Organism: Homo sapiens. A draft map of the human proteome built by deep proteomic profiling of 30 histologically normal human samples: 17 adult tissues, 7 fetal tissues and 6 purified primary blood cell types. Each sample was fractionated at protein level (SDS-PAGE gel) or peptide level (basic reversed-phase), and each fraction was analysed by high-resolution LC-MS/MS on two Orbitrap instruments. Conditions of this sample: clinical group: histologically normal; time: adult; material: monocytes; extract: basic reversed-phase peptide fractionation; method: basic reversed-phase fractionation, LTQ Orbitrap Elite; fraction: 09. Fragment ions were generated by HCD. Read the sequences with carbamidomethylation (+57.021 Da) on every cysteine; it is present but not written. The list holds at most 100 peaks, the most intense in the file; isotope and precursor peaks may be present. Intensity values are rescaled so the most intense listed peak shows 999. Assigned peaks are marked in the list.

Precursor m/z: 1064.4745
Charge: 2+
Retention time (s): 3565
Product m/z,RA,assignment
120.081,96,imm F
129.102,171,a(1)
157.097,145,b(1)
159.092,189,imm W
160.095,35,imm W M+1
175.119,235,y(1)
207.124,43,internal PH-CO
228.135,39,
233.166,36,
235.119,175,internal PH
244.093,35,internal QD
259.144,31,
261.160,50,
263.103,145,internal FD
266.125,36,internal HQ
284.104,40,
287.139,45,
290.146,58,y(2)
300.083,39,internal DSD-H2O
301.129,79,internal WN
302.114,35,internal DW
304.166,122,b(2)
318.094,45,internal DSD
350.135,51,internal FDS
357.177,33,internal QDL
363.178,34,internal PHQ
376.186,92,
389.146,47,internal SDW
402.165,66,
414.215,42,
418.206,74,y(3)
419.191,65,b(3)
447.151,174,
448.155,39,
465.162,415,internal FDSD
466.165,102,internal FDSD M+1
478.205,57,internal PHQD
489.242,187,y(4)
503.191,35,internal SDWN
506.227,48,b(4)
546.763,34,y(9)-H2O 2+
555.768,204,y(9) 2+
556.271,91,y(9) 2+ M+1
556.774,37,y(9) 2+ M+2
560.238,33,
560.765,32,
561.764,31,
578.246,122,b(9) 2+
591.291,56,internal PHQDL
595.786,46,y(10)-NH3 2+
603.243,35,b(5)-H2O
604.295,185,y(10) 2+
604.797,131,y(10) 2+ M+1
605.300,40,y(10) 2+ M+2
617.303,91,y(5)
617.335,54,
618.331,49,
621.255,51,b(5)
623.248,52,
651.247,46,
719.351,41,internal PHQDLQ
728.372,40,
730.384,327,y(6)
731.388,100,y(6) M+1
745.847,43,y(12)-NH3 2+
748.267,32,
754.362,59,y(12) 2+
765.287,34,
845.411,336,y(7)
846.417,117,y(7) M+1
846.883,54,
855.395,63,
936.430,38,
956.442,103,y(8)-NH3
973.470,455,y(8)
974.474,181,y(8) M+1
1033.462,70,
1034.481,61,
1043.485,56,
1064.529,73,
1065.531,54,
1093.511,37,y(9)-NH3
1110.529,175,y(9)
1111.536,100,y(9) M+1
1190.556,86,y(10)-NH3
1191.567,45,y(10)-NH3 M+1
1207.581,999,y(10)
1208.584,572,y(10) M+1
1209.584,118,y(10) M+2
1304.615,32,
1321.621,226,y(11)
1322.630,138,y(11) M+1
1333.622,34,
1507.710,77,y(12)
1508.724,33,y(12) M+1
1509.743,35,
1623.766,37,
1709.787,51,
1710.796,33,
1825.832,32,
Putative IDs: {"(carb)-IFDSDWNPHQDLQAQDR": 0.99}
Mods: carbamylation on the N-terminus
Mass error: -2.9 ppm
Explained intensity: 82%